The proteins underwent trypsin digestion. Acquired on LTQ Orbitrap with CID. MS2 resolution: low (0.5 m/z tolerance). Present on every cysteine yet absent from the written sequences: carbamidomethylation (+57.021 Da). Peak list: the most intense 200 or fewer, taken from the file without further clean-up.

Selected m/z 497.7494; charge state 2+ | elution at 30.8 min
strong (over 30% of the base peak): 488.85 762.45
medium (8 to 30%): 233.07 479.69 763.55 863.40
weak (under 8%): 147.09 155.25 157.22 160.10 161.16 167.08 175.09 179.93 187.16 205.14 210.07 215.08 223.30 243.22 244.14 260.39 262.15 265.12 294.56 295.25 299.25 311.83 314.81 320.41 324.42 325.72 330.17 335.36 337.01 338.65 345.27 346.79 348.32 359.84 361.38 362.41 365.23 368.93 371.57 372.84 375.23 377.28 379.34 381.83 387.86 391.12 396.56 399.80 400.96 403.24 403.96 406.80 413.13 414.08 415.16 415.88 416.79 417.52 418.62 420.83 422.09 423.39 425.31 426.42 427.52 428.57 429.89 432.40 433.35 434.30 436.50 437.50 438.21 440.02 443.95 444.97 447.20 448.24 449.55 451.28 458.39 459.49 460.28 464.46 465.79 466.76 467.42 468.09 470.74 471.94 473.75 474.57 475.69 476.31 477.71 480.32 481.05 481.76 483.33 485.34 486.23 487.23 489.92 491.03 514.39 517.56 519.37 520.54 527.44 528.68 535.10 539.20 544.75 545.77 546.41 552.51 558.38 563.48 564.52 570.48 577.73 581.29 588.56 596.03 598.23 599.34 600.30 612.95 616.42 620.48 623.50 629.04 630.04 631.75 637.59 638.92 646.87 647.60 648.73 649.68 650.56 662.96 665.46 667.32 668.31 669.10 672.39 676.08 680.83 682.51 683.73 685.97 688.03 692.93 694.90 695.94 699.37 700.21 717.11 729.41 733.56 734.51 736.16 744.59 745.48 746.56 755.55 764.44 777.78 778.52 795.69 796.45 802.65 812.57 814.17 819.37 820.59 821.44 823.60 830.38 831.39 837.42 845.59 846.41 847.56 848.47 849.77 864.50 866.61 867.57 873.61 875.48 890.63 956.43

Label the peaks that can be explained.
205.14 a(2)+ | 233.07 b(2)+ | 476.31 b(4)+ | 488.85 p-H2O++ | 519.37 y(5)+ | 520.54 y(5)+ 13C | 647.60 y(6)+ | 648.73 y(6)+ 13C | 762.45 y(7)+ | 763.55 y(7)+ 13C | 863.40 y(8)+ | 864.50 y(8)+ 13C

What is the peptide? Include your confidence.
MTDQSATIK, very high

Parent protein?
Citrate synthase (gltA, A0A8G2J2N4, Rhizobium leguminosarum), residues 1 to 9.

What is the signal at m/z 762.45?
The peak at m/z 762.45 is y(7)+: the last 7 residues (DQSATIK), charge 1+.

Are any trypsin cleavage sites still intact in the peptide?
Missed sites: 0.

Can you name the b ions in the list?
b2 and b4.